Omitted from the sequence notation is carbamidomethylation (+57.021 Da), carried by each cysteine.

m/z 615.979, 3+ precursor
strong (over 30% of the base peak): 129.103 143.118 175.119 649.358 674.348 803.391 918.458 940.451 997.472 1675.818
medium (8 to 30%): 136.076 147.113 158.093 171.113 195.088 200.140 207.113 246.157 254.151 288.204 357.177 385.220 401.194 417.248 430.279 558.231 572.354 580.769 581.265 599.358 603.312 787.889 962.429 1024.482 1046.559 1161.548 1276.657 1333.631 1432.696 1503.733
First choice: AVTAAVTAHGAGHEETARP
Est. probability: 90%
Explained intensity: 22%
Backbone bonds with an ion: 7 of 18
Protein match: Linear gramicidin synthase subunit D (lgrD8, A0ABY3ZD90)
Species: Streptomyces rimosus
Order taken from the database: A1-V2, T3-A5, T7-A8, G10-T16, R18-P19
Annotated peaks: a(2) (143.118), b(2) (171.113), b(3)-H2O (254.151), y(11)++ (581.265), b(17)++ (787.889), y(10) (1024.482), y(11) (1161.548), y(13) (1333.631), y(14) (1432.696), b(16) (1503.733), y(17) (1675.818)

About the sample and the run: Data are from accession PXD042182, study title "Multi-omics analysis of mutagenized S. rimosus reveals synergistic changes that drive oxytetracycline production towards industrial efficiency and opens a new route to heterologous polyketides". Sample from Streptomyces rimosus subsp. rimosus. Sample details: material: cells. Proteolytic enzyme: trypsin. Recorded on Q Exactive HF. Charge deconvolution was applied to those fragments whose charge was readable.